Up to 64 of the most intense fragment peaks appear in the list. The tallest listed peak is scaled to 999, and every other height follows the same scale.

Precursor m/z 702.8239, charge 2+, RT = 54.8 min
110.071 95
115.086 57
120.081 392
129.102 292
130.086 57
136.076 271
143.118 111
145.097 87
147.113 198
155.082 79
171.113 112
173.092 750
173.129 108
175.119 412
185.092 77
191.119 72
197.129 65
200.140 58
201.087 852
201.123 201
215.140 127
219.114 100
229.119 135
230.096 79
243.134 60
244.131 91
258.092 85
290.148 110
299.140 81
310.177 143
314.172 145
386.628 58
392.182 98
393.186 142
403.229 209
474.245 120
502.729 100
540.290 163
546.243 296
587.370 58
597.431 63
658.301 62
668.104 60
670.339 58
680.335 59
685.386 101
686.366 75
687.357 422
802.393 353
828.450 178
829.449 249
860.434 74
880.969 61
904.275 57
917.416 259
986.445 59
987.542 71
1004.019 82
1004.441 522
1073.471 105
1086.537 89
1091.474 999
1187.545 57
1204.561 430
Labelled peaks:
mz,ion
175.119,y1
290.148,y2
403.229,y3
540.290,y4
687.357,y5
802.393,y6
917.416,y7
1004.441,y8
502.729,y8++
1091.474,y9
546.243,y9++
1204.561,y10
201.087,b2
314.172,b3
670.339,y5-NH3
393.186,y6-NH3++
986.445,y8-H2O
1073.471,y9-H2O
1187.545,y10-NH3
658.301,y11-H2O++
173.092,a2
173.129,internal LS-CO
201.123,internal LS
215.140,internal EL-CO
229.119,internal LD
243.134,internal EL
110.071,imm. H
120.081,imm. F
Best match: AELSSDDFHLDR [near certain]
Calculated monoisotopic mass: 1403.6317 Da; Explained intensity: 68%; Protein: Golgi apparatus protein 1 (GLG1, Q92896); Protein positions: 299-310; Species: Homo sapiens; Neutral mass: 1403.633 Da; Stretches of unproven order: A1-E2

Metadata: The sample originates from Homo sapiens. Sample details: clinical group: histologically normal; time: adult; material: natural killer cells; extract: SDS-PAGE gel protein fractionation; method: gel fractionation, LTQ Orbitrap Elite; fraction: 06. Fragmentation: HCD.